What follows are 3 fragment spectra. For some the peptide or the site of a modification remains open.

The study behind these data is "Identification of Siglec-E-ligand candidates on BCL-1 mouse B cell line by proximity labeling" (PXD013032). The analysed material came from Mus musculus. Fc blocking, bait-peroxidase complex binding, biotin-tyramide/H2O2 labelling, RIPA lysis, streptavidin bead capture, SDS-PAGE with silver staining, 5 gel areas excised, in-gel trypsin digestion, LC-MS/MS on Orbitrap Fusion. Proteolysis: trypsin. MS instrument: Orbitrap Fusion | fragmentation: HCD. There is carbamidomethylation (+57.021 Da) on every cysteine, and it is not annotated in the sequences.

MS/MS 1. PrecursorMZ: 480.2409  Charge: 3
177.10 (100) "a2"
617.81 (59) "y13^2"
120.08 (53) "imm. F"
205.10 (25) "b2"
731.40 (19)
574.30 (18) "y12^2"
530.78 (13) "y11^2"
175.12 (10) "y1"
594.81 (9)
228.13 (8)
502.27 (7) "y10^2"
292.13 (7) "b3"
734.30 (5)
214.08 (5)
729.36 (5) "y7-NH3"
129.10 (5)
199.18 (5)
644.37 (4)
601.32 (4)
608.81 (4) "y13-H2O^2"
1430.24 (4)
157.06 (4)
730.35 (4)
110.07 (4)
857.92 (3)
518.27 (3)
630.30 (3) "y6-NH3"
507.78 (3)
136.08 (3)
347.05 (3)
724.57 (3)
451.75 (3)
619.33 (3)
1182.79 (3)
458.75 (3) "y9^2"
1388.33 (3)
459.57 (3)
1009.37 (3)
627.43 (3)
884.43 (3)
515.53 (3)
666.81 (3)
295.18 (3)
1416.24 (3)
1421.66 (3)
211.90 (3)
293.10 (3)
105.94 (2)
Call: GFSSGSAVVS[Formyl]GGSRR
Confidence in the match: very low
Lower-ranked matches: GFSSGSAVVSGGS[Formyl]RR (very low)
Localization is not certain.
Measured neutral mass: 1437.701 Da

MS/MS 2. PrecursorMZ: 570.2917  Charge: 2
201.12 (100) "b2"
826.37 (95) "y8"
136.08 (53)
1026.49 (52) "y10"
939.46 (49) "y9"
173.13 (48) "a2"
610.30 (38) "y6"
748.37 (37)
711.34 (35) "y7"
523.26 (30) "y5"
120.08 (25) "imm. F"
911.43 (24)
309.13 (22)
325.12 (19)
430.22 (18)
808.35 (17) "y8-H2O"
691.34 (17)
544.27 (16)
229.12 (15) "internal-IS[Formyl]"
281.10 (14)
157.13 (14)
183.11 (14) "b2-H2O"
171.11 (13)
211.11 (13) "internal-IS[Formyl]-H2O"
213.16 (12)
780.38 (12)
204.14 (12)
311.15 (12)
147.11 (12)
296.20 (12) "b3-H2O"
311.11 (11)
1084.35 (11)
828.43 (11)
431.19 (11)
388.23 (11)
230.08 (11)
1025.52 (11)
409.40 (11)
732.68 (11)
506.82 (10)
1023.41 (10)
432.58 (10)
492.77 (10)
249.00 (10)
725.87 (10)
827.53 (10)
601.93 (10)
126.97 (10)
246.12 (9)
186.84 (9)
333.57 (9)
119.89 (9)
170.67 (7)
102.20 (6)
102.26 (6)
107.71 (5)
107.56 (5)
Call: ISIS[Formyl]TSGGSFR
Confidence in the match: fairly high
Monoisotopic mass: 1138.5619 Da; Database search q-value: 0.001; Measured neutral mass: 1138.569 Da; Order not shown by the fragments: G7-R11

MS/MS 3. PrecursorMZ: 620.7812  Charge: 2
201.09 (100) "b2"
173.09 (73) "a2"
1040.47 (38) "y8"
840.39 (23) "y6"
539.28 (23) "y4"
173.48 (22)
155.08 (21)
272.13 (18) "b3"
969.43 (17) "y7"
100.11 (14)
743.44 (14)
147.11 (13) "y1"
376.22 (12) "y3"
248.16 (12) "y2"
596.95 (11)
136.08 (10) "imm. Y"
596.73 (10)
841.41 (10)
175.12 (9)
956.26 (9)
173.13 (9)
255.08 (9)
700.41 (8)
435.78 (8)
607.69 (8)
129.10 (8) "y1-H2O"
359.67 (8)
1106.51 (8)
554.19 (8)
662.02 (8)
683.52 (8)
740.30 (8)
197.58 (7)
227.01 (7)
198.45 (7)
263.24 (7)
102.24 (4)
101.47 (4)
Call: AEAES[Formyl]WYQTK
Confidence in the match: fairly high
Monoisotopic mass: 1239.5408 Da; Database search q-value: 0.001; Measured neutral mass: 1239.548 Da; Order not shown by the fragments: A1-E2, S5-W6